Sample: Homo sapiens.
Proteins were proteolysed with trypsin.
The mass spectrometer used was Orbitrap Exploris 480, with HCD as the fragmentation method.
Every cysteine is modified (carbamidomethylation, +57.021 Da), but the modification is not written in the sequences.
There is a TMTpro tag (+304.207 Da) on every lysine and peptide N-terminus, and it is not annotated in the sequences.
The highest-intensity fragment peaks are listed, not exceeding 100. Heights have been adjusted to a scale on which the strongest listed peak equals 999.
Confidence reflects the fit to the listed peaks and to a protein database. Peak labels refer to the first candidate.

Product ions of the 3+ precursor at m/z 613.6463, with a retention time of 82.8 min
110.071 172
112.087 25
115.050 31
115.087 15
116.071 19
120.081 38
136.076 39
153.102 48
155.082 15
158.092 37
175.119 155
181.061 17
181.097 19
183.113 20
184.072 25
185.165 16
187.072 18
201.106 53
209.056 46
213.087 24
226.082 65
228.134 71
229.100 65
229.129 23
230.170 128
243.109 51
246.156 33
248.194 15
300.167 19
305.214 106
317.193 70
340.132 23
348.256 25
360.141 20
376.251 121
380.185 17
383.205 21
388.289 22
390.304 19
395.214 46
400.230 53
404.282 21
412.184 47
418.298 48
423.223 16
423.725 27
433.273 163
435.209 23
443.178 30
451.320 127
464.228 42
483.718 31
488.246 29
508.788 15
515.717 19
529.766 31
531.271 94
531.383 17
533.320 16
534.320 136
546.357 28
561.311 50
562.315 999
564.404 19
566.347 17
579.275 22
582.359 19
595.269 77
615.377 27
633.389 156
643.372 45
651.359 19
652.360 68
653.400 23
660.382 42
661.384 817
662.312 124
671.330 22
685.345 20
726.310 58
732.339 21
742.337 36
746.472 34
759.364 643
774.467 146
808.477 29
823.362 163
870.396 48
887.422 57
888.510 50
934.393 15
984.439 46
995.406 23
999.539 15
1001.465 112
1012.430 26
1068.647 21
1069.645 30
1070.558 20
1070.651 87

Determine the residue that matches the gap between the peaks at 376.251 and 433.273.
The gap is 57.022, which matches glycine (G), residue mass 57.021.

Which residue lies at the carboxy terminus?
R, that is, arginine.

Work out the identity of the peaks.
{"b(3)": 562.315, "b(4)": 661.384, "y(7)-CH4SO": 759.364, "y(7)": 823.362, "b(2)": 433.273, "a(4)": 633.389, "y(1)": 175.119, "b(5)": 774.467, "a(3)": 534.320, "y(6)-CH4SO": 662.312, "b(1)": 376.251, "y(9)-CH4SO": 1001.465, "tag ion": 305.214, "y(5)-CH4SO": 531.271, "y(5)": 595.269, "internal-IN": 228.134, "y(3)": 317.193, "internal-PM": 229.100, "y(6)": 726.310, "y(8)-CH4SO": 887.422, "y(4)-CH4SO": 400.230, "internal-PM-CO": 201.106, "internal-NQ": 243.109, "b(6)": 888.510, "y(7)²⁺": 412.184, "b(4)-H2O": 643.372, "y(4)": 464.228, "y(1)-NH3": 158.092, "a(5)": 746.472, "y(2)": 246.156, "R-NH3 immonium": 112.087, "a(1)": 348.256, "y(2)-NH3": 229.129, "y(13)²⁺": 732.339, "internal-PMM": 360.141, "y(3)-NH3": 300.167, "internal-GE": 187.072, "y(7)-CH4SO²⁺": 380.185, "y(8)-NH3": 934.393, "b(7)-NH3": 999.539}

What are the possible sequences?
AGEVINQPMMM[Oxidation]AAR
Assignment confidence: 0.95
Not ruled out: none in contention

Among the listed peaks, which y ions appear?
y1, y2, y3, y4, y5, y6, y7 and y13.